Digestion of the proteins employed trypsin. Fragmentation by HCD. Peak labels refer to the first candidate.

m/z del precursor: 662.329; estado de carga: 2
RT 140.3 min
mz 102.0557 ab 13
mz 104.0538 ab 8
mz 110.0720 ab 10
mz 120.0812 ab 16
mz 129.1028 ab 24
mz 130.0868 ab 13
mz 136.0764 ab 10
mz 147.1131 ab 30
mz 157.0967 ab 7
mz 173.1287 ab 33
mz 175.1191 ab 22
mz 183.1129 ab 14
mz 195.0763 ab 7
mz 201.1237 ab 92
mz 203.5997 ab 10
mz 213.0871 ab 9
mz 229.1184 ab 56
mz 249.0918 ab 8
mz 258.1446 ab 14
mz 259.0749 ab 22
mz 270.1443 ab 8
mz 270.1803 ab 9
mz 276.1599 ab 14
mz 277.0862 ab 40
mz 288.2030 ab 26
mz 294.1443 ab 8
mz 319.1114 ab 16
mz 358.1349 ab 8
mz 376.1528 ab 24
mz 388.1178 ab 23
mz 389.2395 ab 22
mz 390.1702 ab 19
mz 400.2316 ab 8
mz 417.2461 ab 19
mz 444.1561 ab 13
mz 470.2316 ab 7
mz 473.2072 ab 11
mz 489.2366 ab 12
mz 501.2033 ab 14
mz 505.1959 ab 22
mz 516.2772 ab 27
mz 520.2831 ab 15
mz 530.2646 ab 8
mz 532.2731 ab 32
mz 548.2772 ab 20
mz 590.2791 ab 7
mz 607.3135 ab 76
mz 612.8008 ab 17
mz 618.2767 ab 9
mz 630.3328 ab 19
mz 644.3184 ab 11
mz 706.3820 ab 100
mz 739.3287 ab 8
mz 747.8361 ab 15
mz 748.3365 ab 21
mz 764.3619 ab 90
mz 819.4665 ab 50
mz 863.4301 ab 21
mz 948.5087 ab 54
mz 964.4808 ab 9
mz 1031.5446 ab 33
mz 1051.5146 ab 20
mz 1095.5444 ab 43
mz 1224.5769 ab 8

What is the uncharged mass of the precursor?
A neutral mass of 1322.643 Da follows from (m/z − 1.00728) × 2.

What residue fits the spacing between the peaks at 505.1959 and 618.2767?
It works out to 113.0808, which fits leucine or isoleucine (L/I) (residue mass 113.0841).

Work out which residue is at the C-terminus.
K, lysine.

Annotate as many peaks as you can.
Imm-E (102.0557) | Imm-M (104.0538) | y1-H2O (129.1028) | y1-NH3 (130.0868) | y1 (147.1131) | a2 (201.1237) | b2 (229.1184) | EM(+15.99)-CO internal (249.0918) | y2-H2O (258.1446) | EM(+15.99)-H2O internal (259.0749) | y2 (276.1599) | EM(+15.99) internal (277.0862) | b3 (376.1528) | y3 (389.2395) | M(+15.99)EI internal (390.1702) | M(+15.99)EIV internal (489.2366) | b4 (505.1959) | y9-CH4SO(2+) (516.2772) | y4 (520.2831) | y9(2+) (548.2772) | y5-NH3 (590.2791) | y5 (607.3135) | y10(2+) (612.8008) | b5 (618.2767) | precursor-CH4SO(2+) (630.3328) | y6 (706.3820) | y7 (819.4665) | y8 (948.5087) | y9-CH4SO (1031.5446) | y9 (1095.5444) | y10 (1224.5769)

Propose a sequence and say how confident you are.
VEM(+15.99)EIVSMLEK
Confidence: confident

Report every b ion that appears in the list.
b2, b3, b4 and b5.

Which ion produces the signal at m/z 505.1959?
The signal at m/z 505.1959 is annotated b4: the first 4 residues (VEME), charge 1+.

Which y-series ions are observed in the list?
y1, y2, y3, y4, y5, y6, y7, y8, y9 and y10.